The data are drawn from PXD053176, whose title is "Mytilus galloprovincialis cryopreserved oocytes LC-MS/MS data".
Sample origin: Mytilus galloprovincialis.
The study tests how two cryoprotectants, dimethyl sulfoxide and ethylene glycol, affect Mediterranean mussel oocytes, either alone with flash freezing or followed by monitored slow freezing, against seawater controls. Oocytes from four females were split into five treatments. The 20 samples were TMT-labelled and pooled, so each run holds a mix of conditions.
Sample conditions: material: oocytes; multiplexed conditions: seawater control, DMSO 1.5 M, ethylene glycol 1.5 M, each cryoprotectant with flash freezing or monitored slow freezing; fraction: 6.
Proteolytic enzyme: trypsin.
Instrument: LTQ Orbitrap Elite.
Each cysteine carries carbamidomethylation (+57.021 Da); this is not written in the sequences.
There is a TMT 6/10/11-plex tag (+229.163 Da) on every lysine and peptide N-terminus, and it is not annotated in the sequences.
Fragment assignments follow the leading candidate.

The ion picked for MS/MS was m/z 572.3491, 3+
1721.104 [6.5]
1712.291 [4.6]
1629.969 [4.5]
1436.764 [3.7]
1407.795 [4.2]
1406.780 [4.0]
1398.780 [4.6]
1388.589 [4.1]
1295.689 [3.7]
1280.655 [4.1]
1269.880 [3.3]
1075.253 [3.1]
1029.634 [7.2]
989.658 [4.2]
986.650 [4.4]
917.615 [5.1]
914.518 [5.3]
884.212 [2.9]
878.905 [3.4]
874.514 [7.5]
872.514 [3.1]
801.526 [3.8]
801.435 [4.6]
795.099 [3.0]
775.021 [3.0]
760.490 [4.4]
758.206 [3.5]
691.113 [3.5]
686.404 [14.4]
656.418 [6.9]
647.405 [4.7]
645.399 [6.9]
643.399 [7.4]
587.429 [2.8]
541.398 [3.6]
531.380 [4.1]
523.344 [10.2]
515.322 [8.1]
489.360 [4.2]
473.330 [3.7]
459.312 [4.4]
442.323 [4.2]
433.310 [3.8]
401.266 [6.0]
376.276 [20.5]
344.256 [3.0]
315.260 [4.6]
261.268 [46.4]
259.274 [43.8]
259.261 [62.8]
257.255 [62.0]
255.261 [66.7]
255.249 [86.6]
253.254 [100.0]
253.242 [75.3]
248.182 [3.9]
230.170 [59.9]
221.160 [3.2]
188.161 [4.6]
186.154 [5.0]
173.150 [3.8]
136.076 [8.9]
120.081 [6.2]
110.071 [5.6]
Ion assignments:
| m/z | ion |
|---|---|
| 376.28 | y1 |
| 523.34 | y2 |
| 686.40 | y3 |
| 801.44 | y4 |
| 914.52 | y5 |
| 587.43 | b1 |
| 801.53 | b3 |
| 401.27 | b3++ |
| 1029.63 | b5 |
| 515.32 | b5++ |
| 120.08 | F immonium |
| 136.08 | Y immonium |
| 230.17 | intact tag |
Potential peptides:
1) KVDLDYFK - 0.90
PTMs: only the fixed ones
Calculated mass: 1714.0274 Da
Precursor error: -1.1 ppm
Explained intensity: 18%
Backbone bonds with an ion: 6 of 7
Neutral mass: 1714.025 Da